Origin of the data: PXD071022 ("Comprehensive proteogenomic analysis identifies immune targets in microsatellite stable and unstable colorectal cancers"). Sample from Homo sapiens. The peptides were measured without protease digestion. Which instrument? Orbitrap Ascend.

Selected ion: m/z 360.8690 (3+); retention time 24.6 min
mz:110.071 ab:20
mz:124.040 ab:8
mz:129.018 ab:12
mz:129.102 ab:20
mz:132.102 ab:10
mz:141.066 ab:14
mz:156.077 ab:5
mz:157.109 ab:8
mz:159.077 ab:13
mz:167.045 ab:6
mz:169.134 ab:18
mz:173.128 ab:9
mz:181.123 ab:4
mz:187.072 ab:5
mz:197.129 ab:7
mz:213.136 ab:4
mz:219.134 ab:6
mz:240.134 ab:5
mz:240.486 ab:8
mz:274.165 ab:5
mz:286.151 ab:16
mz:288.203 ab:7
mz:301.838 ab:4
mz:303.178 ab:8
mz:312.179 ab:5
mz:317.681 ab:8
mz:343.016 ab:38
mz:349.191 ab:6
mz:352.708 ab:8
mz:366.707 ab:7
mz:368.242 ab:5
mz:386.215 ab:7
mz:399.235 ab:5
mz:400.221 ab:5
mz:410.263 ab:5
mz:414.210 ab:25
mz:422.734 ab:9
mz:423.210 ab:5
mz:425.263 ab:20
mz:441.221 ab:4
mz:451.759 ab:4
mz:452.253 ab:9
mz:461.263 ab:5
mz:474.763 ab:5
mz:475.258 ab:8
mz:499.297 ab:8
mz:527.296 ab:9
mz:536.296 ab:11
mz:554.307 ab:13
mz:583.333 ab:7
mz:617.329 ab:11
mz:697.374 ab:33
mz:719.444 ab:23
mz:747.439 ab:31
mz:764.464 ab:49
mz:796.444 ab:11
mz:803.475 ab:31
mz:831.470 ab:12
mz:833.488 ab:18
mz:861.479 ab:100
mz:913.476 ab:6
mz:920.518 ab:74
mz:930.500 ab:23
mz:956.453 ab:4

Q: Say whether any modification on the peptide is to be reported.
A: No, none to report.

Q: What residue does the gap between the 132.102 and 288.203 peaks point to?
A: It works out to 156.101, which fits arginine (R) (residue mass 156.101).

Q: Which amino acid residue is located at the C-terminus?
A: The residue is leucine or isoleucine (L/I).

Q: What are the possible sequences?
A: REQLEHRL - 99%

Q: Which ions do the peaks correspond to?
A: [(110.07, "Imm-H"), (132.10, "y1"), (213.14, "y3++"), (286.15, "b2"), (288.20, "y2"), (386.22, "a3"), (414.21, "b3"), (425.26, "y3"), (475.26, "b7++"), (499.30, "a4"), (527.30, "b4"), (536.30, "y4-H2O"), (554.31, "y4")]

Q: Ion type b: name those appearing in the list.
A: b2, b3, b4 and b7.